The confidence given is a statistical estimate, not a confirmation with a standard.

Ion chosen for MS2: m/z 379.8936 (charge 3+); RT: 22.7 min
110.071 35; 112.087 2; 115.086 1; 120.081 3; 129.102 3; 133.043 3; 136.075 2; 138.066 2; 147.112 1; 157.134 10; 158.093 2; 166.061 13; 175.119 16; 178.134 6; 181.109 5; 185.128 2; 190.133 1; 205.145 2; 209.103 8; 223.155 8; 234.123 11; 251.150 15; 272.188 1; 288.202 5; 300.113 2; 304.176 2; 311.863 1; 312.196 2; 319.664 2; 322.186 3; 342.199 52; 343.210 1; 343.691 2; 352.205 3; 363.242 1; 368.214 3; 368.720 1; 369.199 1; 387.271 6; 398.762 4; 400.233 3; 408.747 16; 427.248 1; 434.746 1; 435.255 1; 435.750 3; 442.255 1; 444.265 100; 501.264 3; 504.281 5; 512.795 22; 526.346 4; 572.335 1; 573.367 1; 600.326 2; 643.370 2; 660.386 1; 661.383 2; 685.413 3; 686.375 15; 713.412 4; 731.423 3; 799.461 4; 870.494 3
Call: LHALC(+57.02)RVLR (99%)
Elemental formula: C49H88N18O11S
Theoretical neutral mass: 1136.6601 Da
Error: -1.0 ppm
Share of listed intensity explained: 80%
Neutral mass: 1136.659 Da
Stretches of unproven order: none
Assigned peaks: {"110.071": "immonium H", "112.087": "immonium R-NH3", "133.043": "immonium C(cam)", "157.134": "int. AL-CO", "158.093": "y1-NH3", "175.119": "y1", "181.109": "int. HA-CO", "185.128": "int. AL", "209.103": "int. HA", "223.155": "a2", "251.150": "b2", "272.188": "y4++", "288.202": "y2", "304.176": "b3-H2O", "322.186": "b3", "342.199": "y8+++", "343.691": "y5-NH3++", "352.205": "y5++", "387.271": "y3", "400.233": "y6-NH3++", "408.747": "y6++", "435.750": "y7-NH3++", "444.265": "y7++", "504.281": "y8-NH3++", "512.795": "y8++", "526.346": "y4-NH3", "686.375": "y5-NH3", "799.461": "y6-NH3", "870.494": "y7-NH3"}

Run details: Which fragmentation method? HCD. Origin: chemical peptide synthesis.